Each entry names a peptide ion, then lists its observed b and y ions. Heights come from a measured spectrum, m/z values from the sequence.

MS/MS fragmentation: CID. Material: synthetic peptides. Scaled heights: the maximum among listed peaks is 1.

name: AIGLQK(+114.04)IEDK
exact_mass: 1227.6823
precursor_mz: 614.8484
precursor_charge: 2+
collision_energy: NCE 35
moz: [185.128, 242.150, 262.140, 355.234, 373.706, 391.182, 437.735, 483.293, 484.282, 494.277, 504.266, 522.788, 541.796, 579.330, 725.430, 746.404, 838.515, 874.463, 967.557, 987.547, 1044.568, 1082.584]
rel_int: [0.040, 0.120, 0.120, 0.080, 0.010, 0.140, 0.080, 0.050, 0.020, 0.090, 0.190, 1.000, 0.040, 0.130, 0.100, 0.310, 0.170, 0.380, 0.160, 0.050, 0.470, 0.080]
ion: ["b2", "b3", "y2", "b4", "y5(2+)", "y3", "y6(2+)", "b5", "b8(2+)", "y7(2+)", "y4", "y8(2+)", "b9(2+)", "y9(2+)", "b6", "y5", "b7", "y6", "b8", "y7", "y8", "b9"]

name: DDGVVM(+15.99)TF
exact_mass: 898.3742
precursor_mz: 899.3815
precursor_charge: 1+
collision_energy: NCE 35
moz: [288.083, 387.151, 414.169, 486.219, 513.238, 612.306, 633.255, 669.328, 734.303, 784.355]
rel_int: [0.020, 0.080, 0.700, 0.210, 0.480, 0.020, 0.860, 0.130, 1.000, 0.020]
ion: ["b3", "b4", "y3", "b5", "y4", "y5", "b6", "y6", "b7", "y7"]

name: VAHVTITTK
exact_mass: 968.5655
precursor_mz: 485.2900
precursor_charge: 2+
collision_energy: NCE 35
moz: [248.160, 308.172, 349.208, 400.237, 407.240, 435.756, 462.292, 508.288, 563.340, 621.372, 662.408, 799.467]
rel_int: [0.020, 0.130, 0.030, 1.000, 0.050, 0.200, 0.020, 0.010, 0.170, 0.010, 0.210, 0.050]
ion: ["y2", "b3", "y3", "y7(2+)", "b4", "y8(2+)", "y4", "b5", "y5", "b6", "y6", "y7"]

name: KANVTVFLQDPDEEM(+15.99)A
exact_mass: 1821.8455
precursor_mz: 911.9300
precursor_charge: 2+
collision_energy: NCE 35
moz: [366.133, 413.251, 495.176, 514.298, 610.202, 613.367, 707.255, 729.367, 760.435, 793.888, 822.282, 867.406, 873.519, 950.341, 1001.578, 1063.425, 1116.605, 1210.493, 1213.658, 1309.562, 1328.684, 1410.609, 1457.727, 1509.678, 1586.770, 1623.721]
rel_int: [0.040, 0.080, 0.010, 0.050, 0.010, 0.680, 0.740, 0.010, 0.470, 0.060, 0.830, 0.230, 0.500, 0.330, 0.880, 0.510, 0.740, 1.000, 0.020, 0.090, 0.070, 0.100, 0.110, 0.010, 0.140, 0.010]
ion: ["y3", "b4", "y4", "b5", "y5", "b6", "y6", "b13(2+)", "b7", "b14(2+)", "y7", "b15(2+)", "b8", "y8", "b9", "y9", "b10", "y10", "b11", "y11", "b12", "y12", "b13", "y13", "b14", "y14"]

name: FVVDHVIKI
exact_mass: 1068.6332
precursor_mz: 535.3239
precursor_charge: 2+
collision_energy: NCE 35
moz: [247.144, 260.197, 305.208, 346.213, 362.721, 373.281, 405.729, 412.255, 461.239, 469.777, 472.349, 598.298, 609.408, 697.367, 724.435, 810.451, 823.504, 922.572, 938.546]
rel_int: [0.340, 0.310, 0.020, 0.050, 0.020, 0.100, 0.020, 0.360, 0.160, 0.330, 0.060, 0.070, 0.170, 0.230, 0.270, 1.000, 0.850, 0.030, 0.090]
ion: ["b2", "y2", "y5(2+)", "b3", "y6(2+)", "y3", "b7(2+)", "y7(2+)", "b4", "b8(2+)", "y4", "b5", "y5", "b6", "y6", "b7", "y7", "y8", "b8"]

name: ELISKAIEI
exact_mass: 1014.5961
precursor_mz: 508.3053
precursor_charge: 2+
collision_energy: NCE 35
moz: [243.134, 261.145, 287.184, 321.695, 356.218, 374.229, 378.237, 387.242, 443.250, 445.266, 571.345, 573.361, 642.382, 660.393, 755.466, 773.477, 884.509, 886.561]
rel_int: [1.000, 0.564, 0.016, 0.016, 0.113, 0.113, 0.097, 0.274, 0.758, 0.113, 0.048, 0.177, 0.145, 0.791, 0.355, 0.468, 0.339, 0.016]
ion: ["b2", "y2", "y5(2+)", "b6(2+)", "b3", "y3", "b7(2+)", "y7(2+)", "b4", "y4", "b5", "y5", "b6", "y6", "b7", "y7", "b8", "y8"]

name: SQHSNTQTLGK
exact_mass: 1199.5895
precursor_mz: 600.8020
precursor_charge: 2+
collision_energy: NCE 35
moz: [204.134, 216.098, 317.218, 353.157, 418.266, 440.189, 493.257, 499.239, 527.749, 546.325, 554.232, 557.286, 647.372, 655.279, 761.415, 783.338, 848.447, 884.386, 985.506, 997.470, 1054.491]
rel_int: [0.070, 0.040, 0.040, 0.070, 0.050, 0.030, 1.000, 0.020, 0.010, 0.030, 0.030, 0.020, 0.060, 0.020, 0.080, 0.030, 0.280, 0.030, 0.200, 0.070, 0.030]
ion: ["y2", "b2", "y3", "b3", "y4", "b4", "y9(2+)", "b9(2+)", "b10(2+)", "y5", "b5", "y10(2+)", "y6", "b6", "y7", "b7", "y8", "b8", "y9", "b9", "b10"]

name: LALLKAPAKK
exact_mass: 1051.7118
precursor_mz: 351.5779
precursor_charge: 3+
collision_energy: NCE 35
moz: [147.113, 185.128, 222.152, 257.671, 270.199, 298.213, 305.718, 321.719, 378.261, 411.297, 434.803, 443.298, 470.321, 514.335, 610.429, 642.430]
rel_int: [0.020, 0.230, 0.040, 0.070, 0.010, 0.030, 0.030, 0.050, 0.110, 0.020, 1.000, 0.050, 0.330, 0.030, 0.020, 0.010]
ion: ["y1", "b2", "y4(2+)", "y5(2+)", "b5(2+)", "b3", "b6(2+)", "y6(2+)", "y7(2+)", "b4", "y8(2+)", "y4", "y9(2+)", "y5", "b6", "y6"]

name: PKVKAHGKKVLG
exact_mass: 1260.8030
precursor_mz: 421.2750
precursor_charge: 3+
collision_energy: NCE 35
moz: [189.123, 226.155, 227.163, 272.694, 301.205, 325.223, 331.211, 369.735, 405.253, 453.318, 469.301, 487.817, 518.835, 524.355, 537.351, 544.382, 582.882, 593.893, 601.403, 661.414, 738.462, 809.499]
rel_int: [0.069, 0.149, 0.023, 0.034, 0.069, 0.069, 0.138, 0.092, 0.103, 0.034, 0.195, 0.057, 1.000, 0.023, 0.184, 0.023, 0.437, 0.011, 0.115, 0.023, 0.023, 0.046]
ion: ["y2", "b2", "b4(2+)", "y5(2+)", "y6(2+)", "b3", "b6(2+)", "y7(2+)", "y8(2+)", "b4", "y9(2+)", "b9(2+)", "y10(2+)", "b5", "b10(2+)", "y5", "y11(2+)", "b11(2+)", "y6", "b6", "y7", "y8"]

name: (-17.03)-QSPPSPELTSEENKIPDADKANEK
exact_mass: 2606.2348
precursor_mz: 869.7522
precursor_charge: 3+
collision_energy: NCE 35
moz: [296.124, 388.201, 480.209, 494.241, 550.783, 589.330, 614.830, 671.852, 704.357, 706.304, 736.373, 754.349, 775.394, 800.894, 810.891, 819.388, 844.410, 890.421, 894.934, 920.436, 951.476, 952.450, 987.474, 1007.468, 1015.997, 1064.524, 1100.558, 1108.040, 1156.566, 1231.072, 1507.691, 1620.775]
rel_int: [0.023, 0.023, 0.057, 0.126, 0.011, 0.046, 0.023, 0.023, 0.034, 0.023, 0.023, 0.046, 0.046, 0.034, 0.023, 0.034, 0.092, 0.023, 0.149, 0.023, 0.092, 0.034, 0.483, 0.011, 0.023, 1.000, 0.034, 0.069, 0.241, 0.011, 0.011, 0.046]
ion: ["b3", "y7(2+)", "b5", "y9(2+)", "y10(2+)", "y5", "y11(2+)", "y12(2+)", "y6", "b7", "y13(2+)", "b14(2+)", "y7", "y14(2+)", "b15(2+)", "b8", "y15(2+)", "y8", "y16(2+)", "b9", "y17(2+)", "b18(2+)", "y9", "b10", "y18(2+)", "y19(2+)", "y10", "y20(2+)", "y21(2+)", "b23(2+)", "b14", "b15"]

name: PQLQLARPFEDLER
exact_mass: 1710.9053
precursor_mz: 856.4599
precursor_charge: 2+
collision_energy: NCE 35
moz: [304.162, 339.203, 417.246, 467.261, 532.273, 566.791, 580.345, 623.333, 648.341, 651.382, 661.315, 687.362, 704.883, 743.904, 769.404, 807.484, 808.384, 905.436, 1051.605, 1180.647, 1295.674, 1408.758, 1537.801]
rel_int: [0.010, 0.050, 0.490, 0.040, 0.170, 0.010, 0.030, 0.030, 0.070, 0.030, 0.020, 0.030, 0.020, 0.060, 0.040, 0.250, 0.150, 0.370, 0.030, 0.240, 1.000, 0.040, 0.280]
ion: ["y2", "b3", "y3", "b4", "y4", "y9(2+)", "b5", "y10(2+)", "b11(2+)", "b6", "y5", "y11(2+)", "b12(2+)", "y12(2+)", "b13(2+)", "b7", "y6", "y7", "b9", "b10", "b11", "b12", "b13"]

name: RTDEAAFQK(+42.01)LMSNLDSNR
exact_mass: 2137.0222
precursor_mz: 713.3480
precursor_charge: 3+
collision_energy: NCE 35
moz: [246.114, 289.162, 302.656, 359.678, 373.183, 376.194, 396.188, 403.194, 460.217, 468.714, 491.221, 502.226, 525.256, 545.270, 573.263, 601.812, 604.305, 610.309, 644.300, 667.332, 674.338, 718.348, 747.872, 767.870, 783.391, 791.368, 805.380, 818.909, 824.412, 881.925, 883.431, 919.427, 925.441, 936.420, 940.944, 982.463, 991.468, 1049.504, 1089.532, 1202.616, 1219.610, 1333.657]
rel_int: [0.020, 0.050, 0.020, 0.020, 0.060, 0.180, 0.050, 0.030, 0.020, 0.100, 0.440, 0.050, 0.310, 0.450, 0.050, 0.550, 0.210, 0.170, 0.200, 0.930, 0.160, 0.030, 0.130, 0.200, 0.560, 0.140, 0.670, 0.050, 1.000, 0.270, 0.060, 0.370, 0.260, 0.410, 0.170, 0.330, 0.020, 0.080, 0.100, 0.100, 0.020, 0.020]
ion: ["y4(2+)", "y2", "y5(2+)", "y6(2+)", "b3", "y3", "b7(2+)", "y7(2+)", "b8(2+)", "y8(2+)", "y4", "b4", "y9(2+)", "b9(2+)", "b5", "b10(2+)", "y5", "y10(2+)", "b6", "b11(2+)", "y11(2+)", "y6", "y12(2+)", "b13(2+)", "y13(2+)", "b7", "y7", "y14(2+)", "b14(2+)", "b15(2+)", "y15(2+)", "b8", "b16(2+)", "y8", "y16(2+)", "b17(2+)", "y17(2+)", "y9", "b9", "b10", "y10", "b11"]

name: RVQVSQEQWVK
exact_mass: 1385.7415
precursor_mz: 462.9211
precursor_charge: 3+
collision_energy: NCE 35
moz: [147.113, 192.621, 216.634, 242.156, 246.181, 256.177, 280.663, 285.672, 345.184, 349.701, 384.235, 409.214, 414.222, 432.261, 452.730, 478.251, 483.304, 502.264, 560.319, 566.293, 570.336, 571.291, 615.828, 620.825, 689.362, 698.394, 817.420, 827.437, 904.452, 955.496]
rel_int: [0.140, 0.020, 0.040, 0.080, 0.120, 0.030, 0.030, 0.650, 0.110, 0.090, 0.330, 0.310, 0.300, 0.180, 0.320, 0.100, 0.530, 0.110, 0.280, 0.020, 0.270, 0.400, 0.020, 1.000, 0.460, 0.110, 0.330, 0.020, 0.050, 0.020]
ion: ["y1", "b3(2+)", "y3(2+)", "b4(2+)", "y2", "b2", "y4(2+)", "b5(2+)", "y5(2+)", "b6(2+)", "b3", "y6(2+)", "b7(2+)", "y3", "y7(2+)", "b8(2+)", "b4", "y8(2+)", "y4", "y9(2+)", "b5", "b9(2+)", "y10(2+)", "b10(2+)", "y5", "b6", "y6", "b7", "y7", "b8"]